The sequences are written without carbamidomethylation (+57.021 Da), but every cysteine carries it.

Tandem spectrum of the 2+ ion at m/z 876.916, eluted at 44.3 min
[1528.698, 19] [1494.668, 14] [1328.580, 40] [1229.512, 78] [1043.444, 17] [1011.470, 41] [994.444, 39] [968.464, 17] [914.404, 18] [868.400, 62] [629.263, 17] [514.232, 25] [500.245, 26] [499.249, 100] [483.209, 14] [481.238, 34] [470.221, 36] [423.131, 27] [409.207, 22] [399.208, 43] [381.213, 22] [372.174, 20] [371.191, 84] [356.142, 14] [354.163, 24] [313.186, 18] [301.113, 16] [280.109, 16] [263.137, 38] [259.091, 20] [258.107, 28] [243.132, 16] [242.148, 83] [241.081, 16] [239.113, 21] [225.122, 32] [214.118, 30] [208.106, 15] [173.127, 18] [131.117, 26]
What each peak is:
m/z 499.249: y4
m/z 1011.470: y8
m/z 242.148: b2 +IQ
m/z 371.191: b3 +E
m/z 243.132: y2-18
m/z 481.238: y4-18
m/z 994.444: y8-17
m/z 225.122: b2-17
m/z 354.163: b3-17
m/z 868.400: precursor-17^2
m/z 239.113: internal HT
m/z 241.081: internal EE-18
m/z 258.107: internal QE
m/z 259.091: internal EE
m/z 356.142: internal EEP
m/z 372.174: internal ELE
Potential peptides:
1. IQELEEPEER(cit)HTEL - 0.40
2. another sequence or form - 0.60

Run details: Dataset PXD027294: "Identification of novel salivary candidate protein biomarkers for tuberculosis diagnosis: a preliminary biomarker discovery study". The sample material stems from Homo sapiens. Enzymatic digestion was performed using trypsin. Fragment spectra were generated by HCD and measured on Q Exactive.